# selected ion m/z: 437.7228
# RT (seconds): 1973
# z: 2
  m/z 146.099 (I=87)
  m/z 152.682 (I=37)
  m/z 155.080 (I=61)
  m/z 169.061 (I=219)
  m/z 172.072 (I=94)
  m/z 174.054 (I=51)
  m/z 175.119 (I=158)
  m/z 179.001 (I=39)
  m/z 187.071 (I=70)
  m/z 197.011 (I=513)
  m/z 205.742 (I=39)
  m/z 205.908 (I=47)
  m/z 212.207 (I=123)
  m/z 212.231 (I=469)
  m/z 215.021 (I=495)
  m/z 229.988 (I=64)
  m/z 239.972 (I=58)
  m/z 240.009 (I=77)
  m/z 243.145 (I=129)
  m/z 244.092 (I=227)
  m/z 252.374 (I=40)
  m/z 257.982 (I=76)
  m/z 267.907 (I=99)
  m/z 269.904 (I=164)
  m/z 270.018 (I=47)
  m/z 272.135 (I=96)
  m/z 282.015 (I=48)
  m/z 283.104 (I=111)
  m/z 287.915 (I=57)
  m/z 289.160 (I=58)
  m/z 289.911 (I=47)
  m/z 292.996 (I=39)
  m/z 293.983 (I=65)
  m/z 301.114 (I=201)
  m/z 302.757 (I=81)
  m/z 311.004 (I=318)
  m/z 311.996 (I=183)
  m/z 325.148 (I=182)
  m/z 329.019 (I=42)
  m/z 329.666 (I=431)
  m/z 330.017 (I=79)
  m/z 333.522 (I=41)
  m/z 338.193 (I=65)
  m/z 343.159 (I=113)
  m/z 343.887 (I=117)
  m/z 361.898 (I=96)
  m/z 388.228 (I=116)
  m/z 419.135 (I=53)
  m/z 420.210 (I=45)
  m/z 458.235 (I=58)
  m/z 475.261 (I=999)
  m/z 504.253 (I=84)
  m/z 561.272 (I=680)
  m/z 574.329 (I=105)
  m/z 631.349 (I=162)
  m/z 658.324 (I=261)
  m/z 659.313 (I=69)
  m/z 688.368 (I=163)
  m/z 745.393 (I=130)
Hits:
#1 (ac)-SGGGVSVNR, probability 99%
Molecular formula: C34H59N13O14 | Calculated mass: 873.4304 Da | Precursor mass error: +0.7 ppm | Share of listed intensity explained: 33% | Bond coverage: 8 of 8 | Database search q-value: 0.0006 | From protein: CID domain-containing protein (CHLRE_11g481900v5, A0A2K3D8T0) | Taxon: Chlamydomonas reinhardtii | Observed mass: 873.431 Da | Residues whose order the peaks leave open: none
Interpreted peaks:
* 169.061 = b2-18
* 172.072 = int. GGG
* 175.119 = y1
* 187.071 = b2
* 244.092 = b3
* 272.135 = y2-17
* 283.104 = b4-18
* 289.160 = y2
* 301.114 = b4
* 388.228 = y3
* 458.235 = y4-17
* 475.261 = y4
* 574.329 = y5
* 631.349 = y6
* 688.368 = y7
* 745.393 = y8

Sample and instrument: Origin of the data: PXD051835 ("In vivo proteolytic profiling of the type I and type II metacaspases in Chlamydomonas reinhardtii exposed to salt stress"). The origin of the sample is Chlamydomonas reinhardtii. Recorded for this sample: material: cells; extract: N-terminal peptides enriched by strong cation exchange; mix: wild type (light label) and metacaspase mutant (heavy label). Enzyme used for proteolysis: trypsin. Run on Q Exactive HF, fragmented with HCD.